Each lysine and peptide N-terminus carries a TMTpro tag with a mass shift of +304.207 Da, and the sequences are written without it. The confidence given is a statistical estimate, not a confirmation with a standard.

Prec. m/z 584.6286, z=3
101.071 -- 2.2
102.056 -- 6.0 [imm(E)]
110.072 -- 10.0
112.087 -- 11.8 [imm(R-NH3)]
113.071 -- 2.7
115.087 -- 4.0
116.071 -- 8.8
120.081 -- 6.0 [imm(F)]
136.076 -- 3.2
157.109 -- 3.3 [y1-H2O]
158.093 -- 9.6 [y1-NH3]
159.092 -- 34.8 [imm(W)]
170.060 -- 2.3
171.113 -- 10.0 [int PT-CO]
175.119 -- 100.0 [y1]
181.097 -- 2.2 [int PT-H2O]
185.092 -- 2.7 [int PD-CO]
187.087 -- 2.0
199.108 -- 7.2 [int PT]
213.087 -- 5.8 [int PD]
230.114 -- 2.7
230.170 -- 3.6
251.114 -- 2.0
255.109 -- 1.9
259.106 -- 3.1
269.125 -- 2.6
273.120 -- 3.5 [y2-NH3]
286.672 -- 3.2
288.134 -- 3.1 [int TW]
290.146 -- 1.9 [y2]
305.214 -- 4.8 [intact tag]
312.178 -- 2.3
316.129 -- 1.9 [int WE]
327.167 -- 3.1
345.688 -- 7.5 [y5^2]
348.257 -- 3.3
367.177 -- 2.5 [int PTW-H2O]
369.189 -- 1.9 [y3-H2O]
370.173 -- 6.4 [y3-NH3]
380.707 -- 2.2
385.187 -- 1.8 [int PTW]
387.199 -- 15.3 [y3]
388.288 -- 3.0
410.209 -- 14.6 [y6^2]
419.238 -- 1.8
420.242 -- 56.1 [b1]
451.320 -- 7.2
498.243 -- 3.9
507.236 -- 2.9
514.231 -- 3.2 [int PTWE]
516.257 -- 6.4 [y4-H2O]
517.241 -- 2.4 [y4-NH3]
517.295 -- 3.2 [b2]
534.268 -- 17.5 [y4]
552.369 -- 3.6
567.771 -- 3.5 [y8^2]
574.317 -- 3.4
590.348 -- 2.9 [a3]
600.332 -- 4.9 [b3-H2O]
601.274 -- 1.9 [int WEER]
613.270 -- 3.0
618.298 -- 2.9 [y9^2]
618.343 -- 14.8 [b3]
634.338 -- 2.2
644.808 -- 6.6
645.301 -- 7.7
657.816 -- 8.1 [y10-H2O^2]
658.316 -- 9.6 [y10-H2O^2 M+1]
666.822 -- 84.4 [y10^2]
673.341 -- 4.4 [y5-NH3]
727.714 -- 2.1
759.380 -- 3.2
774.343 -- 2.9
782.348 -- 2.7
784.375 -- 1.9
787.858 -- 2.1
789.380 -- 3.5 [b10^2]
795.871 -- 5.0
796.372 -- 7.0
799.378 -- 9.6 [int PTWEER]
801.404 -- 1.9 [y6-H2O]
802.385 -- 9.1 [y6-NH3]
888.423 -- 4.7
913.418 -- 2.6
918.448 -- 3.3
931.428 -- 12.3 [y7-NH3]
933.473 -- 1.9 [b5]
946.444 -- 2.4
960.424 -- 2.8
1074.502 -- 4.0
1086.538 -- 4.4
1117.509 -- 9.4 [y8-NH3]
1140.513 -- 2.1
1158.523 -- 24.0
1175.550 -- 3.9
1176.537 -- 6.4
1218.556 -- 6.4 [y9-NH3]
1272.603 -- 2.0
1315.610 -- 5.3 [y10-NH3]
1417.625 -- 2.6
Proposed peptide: DPTWEERFPDR (firm, 99%)
PTMs: only the fixed ones
Precursor error: +2.3 ppm
Bonds covered: 9 of 10
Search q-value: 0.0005
Source protein: All-trans-retinol 13,14-reductase (Retsat, Q64FW2)
Protein positions: 446-456
Species: Mus musculus

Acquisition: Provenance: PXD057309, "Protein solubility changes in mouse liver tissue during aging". Source organism: Mus musculus. The study examines how protein solubility changes in mouse liver with age, profiling soluble and insoluble (insolubilome) protein fractions. Liver tissue fractions from mice of different ages were TMT 18-plex labelled, pooled and fractionated, so each run holds all conditions. Proteins were subjected to digestion with trypsin. Instrument: Orbitrap Exploris 480, HCD.